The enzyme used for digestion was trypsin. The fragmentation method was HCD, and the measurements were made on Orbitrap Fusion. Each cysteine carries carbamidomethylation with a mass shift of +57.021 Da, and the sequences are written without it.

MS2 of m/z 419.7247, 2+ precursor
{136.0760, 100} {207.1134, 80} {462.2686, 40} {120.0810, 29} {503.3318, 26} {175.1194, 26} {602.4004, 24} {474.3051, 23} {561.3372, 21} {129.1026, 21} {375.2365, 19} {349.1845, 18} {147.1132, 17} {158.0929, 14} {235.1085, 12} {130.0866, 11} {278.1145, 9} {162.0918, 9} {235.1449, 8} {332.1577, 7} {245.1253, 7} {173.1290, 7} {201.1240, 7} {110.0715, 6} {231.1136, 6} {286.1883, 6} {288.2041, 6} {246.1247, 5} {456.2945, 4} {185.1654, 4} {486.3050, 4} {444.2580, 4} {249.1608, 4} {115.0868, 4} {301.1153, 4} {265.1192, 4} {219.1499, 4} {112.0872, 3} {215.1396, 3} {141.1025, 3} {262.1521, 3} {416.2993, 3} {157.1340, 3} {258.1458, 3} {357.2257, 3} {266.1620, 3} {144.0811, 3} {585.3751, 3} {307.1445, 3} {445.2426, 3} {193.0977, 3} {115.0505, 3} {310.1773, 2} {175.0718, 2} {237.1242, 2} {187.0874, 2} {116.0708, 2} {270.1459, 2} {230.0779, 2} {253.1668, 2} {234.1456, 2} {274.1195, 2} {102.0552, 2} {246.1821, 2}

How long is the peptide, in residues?
Its length is 8 residues.

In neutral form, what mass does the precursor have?
Subtract 1.00728 from the m/z and multiply the result by 2: 837.435 Da.

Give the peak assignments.
  175.1194 y1 +R
  262.1521 y2 +S
  349.1845 y3 +S
  462.2686 y4 +L
  561.3372 y5 +V
  115.0505 b2 +GG
  278.1145 b3 +Y
  158.0929 y1-NH3
  245.1253 y2-NH3
  332.1577 y3-NH3
  444.2580 y4-H2O
  445.2426 y4-NH3
  112.0872 R-NH3 immonium
  136.0760 Y immonium

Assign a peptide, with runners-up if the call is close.
GGYVLSSR (almost certain, 99%)

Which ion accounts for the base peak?
Ion: Y immonium. m/z: 136.0760. Corresponds to the immonium ion of tyrosine.

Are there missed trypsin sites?
There are none.